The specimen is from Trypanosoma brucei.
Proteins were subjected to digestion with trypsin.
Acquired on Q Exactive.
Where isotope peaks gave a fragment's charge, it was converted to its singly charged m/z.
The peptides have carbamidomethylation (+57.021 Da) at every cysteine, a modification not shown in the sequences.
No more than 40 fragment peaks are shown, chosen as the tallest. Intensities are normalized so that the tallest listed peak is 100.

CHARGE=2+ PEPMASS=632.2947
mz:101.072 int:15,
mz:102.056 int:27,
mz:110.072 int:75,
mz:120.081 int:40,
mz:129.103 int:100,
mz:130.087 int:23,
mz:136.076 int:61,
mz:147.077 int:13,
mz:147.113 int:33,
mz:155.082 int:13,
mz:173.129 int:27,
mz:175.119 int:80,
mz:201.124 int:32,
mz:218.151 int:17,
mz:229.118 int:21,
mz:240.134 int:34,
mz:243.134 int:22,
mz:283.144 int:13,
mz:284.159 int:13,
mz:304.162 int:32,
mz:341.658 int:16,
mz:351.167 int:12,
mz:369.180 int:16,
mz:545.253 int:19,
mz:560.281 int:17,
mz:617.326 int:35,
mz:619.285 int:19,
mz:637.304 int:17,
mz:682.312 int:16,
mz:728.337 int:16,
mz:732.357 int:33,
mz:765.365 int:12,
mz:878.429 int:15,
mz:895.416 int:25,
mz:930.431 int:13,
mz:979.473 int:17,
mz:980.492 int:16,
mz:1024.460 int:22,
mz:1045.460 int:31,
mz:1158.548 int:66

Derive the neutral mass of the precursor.
Subtract 1.00728 from the m/z and multiply the result by 2: 1262.575 Da.

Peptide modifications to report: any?
Yes. Reportable: cyclisation to pyroglutamate on the N-terminus.

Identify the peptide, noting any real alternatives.
[-17.0265]-QKEYDALEER (confident, 99%)

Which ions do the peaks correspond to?
175.119,y1
136.076,imm. Y
617.326,y5
240.134,b2
732.357,y6
304.162,y2
102.056,imm. E
895.416,y7
1024.460,y8
369.180,b3
101.072,imm. Q
351.167,b3-H2O

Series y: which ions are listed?
y1, y2, y5, y6, y7 and y8.

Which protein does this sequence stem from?
ATP-dependent Clp protease subunit, heat shock protein 78 (HSP78), putative (10C8.315, Q587G1), residues 388 to 397.